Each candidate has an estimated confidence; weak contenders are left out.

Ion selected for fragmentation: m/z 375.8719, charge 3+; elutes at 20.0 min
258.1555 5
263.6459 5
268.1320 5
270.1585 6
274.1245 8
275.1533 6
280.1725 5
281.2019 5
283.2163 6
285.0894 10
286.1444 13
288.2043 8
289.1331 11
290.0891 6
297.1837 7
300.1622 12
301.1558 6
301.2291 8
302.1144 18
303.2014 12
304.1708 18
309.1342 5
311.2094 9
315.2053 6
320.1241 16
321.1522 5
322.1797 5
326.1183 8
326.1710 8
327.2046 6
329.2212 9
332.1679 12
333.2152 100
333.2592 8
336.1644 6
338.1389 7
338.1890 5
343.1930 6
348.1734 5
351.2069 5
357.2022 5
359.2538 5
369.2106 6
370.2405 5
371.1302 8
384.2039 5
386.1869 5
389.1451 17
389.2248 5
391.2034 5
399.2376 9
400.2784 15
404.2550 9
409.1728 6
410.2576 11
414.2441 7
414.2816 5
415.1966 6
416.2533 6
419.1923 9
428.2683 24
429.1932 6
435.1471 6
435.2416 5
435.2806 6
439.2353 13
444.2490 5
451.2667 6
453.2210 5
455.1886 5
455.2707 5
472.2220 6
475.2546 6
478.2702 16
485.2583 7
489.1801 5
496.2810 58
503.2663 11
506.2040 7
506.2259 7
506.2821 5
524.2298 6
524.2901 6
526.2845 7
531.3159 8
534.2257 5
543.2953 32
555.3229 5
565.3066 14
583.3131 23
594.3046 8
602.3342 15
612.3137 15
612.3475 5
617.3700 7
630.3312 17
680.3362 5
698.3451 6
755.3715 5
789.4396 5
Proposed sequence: KIWDSYSVK
Chance of being right: 95%
Lower-ranked matches: nothing close
Modifications: none | Precursor mass error: +6.4 ppm | Explained intensity: 39% | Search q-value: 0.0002 | Protein's organism: Hordeum vulgare | Precursor neutral mass: 1124.594 Da | Order not fixed by the main ion series: K1-W3, S7-K9
Fragment ions: y3-H2O+ 315.21; int(SYS-H2O) 320.12; y3+ 333.22; int(SYS) 338.14; a3+ 400.28; b3-H2O+ 410.26; b3+ 428.27; y4-H2O+ 478.27; y4+ 496.28; b4+ 543.30; y5-H2O+ 565.31; y5+ 583.31; a5+ 602.33; b5-H2O+ 612.31; b5+ 630.33; y6-H2O+ 680.34; y6+ 698.35

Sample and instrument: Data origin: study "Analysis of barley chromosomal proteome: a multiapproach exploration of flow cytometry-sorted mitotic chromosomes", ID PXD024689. Sample species: Hordeum vulgare. Sample details: strain: Morex. Peptides were generated by digestion with trypsin. MS instrument: maXis.